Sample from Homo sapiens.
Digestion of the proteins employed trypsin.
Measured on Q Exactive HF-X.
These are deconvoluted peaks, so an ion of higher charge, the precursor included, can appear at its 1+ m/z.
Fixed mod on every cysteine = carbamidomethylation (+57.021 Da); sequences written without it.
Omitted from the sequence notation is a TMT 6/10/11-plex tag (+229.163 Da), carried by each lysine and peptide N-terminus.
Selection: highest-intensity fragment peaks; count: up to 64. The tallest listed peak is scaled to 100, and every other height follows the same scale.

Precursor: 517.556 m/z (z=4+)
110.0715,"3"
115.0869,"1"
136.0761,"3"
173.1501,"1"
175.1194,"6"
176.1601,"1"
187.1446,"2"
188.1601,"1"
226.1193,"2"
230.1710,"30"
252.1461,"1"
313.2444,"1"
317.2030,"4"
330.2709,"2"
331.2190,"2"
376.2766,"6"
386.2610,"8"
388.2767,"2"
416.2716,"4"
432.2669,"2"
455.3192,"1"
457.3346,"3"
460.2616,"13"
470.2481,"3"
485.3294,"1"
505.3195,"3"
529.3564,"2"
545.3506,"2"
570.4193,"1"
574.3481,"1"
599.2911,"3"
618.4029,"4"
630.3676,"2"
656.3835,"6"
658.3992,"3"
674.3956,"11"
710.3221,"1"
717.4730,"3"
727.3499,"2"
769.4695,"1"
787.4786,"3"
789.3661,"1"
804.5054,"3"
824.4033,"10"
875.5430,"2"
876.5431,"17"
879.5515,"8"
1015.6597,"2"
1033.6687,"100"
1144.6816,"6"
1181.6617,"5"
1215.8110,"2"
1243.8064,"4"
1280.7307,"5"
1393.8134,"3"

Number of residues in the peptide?
The peptide is 14 residues long.

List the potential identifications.
TEITIVKPQESAHR
Est. probability: 0.99

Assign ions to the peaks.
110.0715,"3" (imm. H)
115.0869,"1" (?)
136.0761,"3" (?)
173.1501,"1" (?)
175.1194,"6" (y(1))
176.1601,"1" (?)
187.1446,"2" (?)
188.1601,"1" (?)
226.1193,"2" (?)
230.1710,"30" (cleaved tag)
252.1461,"1" (?)
313.2444,"1" (?)
317.2030,"4" (?)
330.2709,"2" (?)
331.2190,"2" (b(1))
376.2766,"6" (?)
386.2610,"8" (?)
388.2767,"2" (?)
416.2716,"4" (?)
432.2669,"2" (a(2))
455.3192,"1" (?)
457.3346,"3" (?)
460.2616,"13" (b(2))
470.2481,"3" (y(4))
485.3294,"1" (?)
505.3195,"3" (?)
529.3564,"2" (?)
545.3506,"2" (a(3))
570.4193,"1" (internal IVK)
574.3481,"1" (?)
599.2911,"3" (y(5))
618.4029,"4" (?)
630.3676,"2" (?)
656.3835,"6" (b(4)-H2O)
658.3992,"3" (?)
674.3956,"11" (b(4))
710.3221,"1" (y(6)-NH3)
717.4730,"3" (?)
727.3499,"2" (y(6))
769.4695,"1" (b(5)-H2O)
787.4786,"3" (b(5))
789.3661,"1" (?)
804.5054,"3" (?)
824.4033,"10" (y(7))
875.5430,"2" (?)
876.5431,"17" (?)
879.5515,"8" (?)
1015.6597,"2" (?)
1033.6687,"100" (?)
1144.6816,"6" (?)
1181.6617,"5" (y(8))
1215.8110,"2" (a(7))
1243.8064,"4" (b(7))
1280.7307,"5" (y(9))
1393.8134,"3" (y(10))

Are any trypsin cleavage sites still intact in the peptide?
None were missed.

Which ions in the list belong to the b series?
b1, b2, b4, b5 and b7.